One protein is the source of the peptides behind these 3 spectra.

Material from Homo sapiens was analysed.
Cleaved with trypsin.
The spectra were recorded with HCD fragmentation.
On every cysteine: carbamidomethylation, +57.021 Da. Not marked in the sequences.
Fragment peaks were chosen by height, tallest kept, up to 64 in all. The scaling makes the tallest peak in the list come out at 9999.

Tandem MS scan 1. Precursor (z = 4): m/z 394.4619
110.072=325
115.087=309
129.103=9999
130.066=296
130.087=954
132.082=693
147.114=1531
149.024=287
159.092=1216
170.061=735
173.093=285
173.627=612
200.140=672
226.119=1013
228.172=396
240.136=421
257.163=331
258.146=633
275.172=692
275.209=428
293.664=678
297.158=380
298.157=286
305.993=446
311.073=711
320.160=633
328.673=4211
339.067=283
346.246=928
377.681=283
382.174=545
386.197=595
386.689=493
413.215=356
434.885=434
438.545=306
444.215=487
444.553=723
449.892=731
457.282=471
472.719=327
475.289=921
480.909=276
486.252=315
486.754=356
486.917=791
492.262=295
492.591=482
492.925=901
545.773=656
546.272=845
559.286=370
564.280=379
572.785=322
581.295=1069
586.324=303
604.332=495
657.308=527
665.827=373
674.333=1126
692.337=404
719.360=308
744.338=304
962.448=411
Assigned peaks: 147.114 is y1, 275.209 is y2, 346.246 is y3, 173.627 is y3++, 475.289 is y4, 604.332 is y5, 719.360 is y6, 962.448 is y8, 545.773 is y9++, 581.295 is y10++, 674.333 is y11++, 449.892 is y11+++, 492.591 is y12+++, 228.172 is b2, 486.252 is b8++, 129.103 is y1-H2O, 130.087 is y1-NH3, 457.282 is y4-H2O, 586.324 is y5-H2O, 293.664 is y5-H2O++, 472.719 is y8-H2O++, 572.785 is y10-NH3++, 665.827 is y11-NH3++, 159.092 is immonium W, 486.754 is b8++ isotope, 546.272 is y9++ isotope
Leading candidate: VKWAKENDEEAKK
Probability: 99%

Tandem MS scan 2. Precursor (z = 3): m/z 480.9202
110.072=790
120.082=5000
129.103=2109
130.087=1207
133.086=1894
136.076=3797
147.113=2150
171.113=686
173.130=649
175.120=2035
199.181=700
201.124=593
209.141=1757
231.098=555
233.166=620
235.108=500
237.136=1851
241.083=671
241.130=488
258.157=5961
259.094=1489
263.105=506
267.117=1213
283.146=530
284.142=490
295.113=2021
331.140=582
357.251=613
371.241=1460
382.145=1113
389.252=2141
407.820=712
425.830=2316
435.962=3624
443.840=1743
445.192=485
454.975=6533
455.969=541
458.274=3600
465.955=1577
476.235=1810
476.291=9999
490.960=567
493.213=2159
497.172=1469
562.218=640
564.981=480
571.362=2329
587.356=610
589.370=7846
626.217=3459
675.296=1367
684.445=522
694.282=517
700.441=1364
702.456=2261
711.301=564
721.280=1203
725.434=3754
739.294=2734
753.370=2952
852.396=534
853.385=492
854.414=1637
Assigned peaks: 175.120 is y1, 389.252 is y3, 476.291 is y4, 589.370 is y5, 702.456 is y6, 295.113 is b2, 382.145 is b3, 497.172 is b4, 626.217 is b5, 739.294 is b6, 258.157 is y2-H2O, 371.241 is y3-H2O, 458.274 is y4-H2O, 571.362 is y5-H2O, 684.445 is y6-H2O, 562.218 is b5-CH4SO, 267.117 is a2, 711.301 is a6, 173.130 is int. LS-CO, 201.124 is int. LS, 235.108 is int. FS, 445.192 is int. SDEI, 120.082 is immonium F
Leading candidate: M(ox)FSDEILLSLTR
Probability: 99%

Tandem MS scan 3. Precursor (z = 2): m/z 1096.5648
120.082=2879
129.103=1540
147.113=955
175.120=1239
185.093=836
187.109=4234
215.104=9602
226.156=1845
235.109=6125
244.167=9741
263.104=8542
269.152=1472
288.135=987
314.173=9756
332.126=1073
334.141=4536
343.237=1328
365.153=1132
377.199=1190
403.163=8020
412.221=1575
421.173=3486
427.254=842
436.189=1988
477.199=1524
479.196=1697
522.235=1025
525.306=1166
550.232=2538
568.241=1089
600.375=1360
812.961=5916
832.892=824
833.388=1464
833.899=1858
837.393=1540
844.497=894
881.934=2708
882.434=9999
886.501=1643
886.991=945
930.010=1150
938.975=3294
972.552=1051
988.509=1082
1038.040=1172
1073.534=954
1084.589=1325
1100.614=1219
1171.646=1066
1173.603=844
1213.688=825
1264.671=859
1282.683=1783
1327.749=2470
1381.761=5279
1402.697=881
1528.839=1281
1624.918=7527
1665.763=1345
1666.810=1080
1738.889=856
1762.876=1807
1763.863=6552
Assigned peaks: 147.113 is y1, 244.167 is y2, 343.237 is y3, 600.375 is y5, 844.497 is y7, 972.552 is y8, 1100.614 is y9, 1213.688 is y10, 1327.749 is y11, 1624.918 is y14, 812.961 is y14++, 886.501 is y15++, 930.010 is y16++, 263.104 is b2, 334.141 is b3, 421.173 is b4, 568.241 is b5, 129.103 is y1-H2O, 226.156 is y2-H2O, 403.163 is b4-H2O, 550.232 is b5-H2O, 235.109 is a2, 185.093 is int. PS, 412.221 is int. PSIN, 525.306 is int. PSINL, 120.082 is immonium F
Leading candidate: DFASFPSINLQQMLKEVPK
Probability: 90%

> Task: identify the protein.
Protein O-glucosyltransferase 3 (POGLUT3, Q7Z4H8).

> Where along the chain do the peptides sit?
DFASFPSINLQQMLKEVPK (166-184), MFSDEILLSLTR (216-227), VKWAKENDEEAKK (427-439).

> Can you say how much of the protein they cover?
In residues: 44 of 507, or 9%.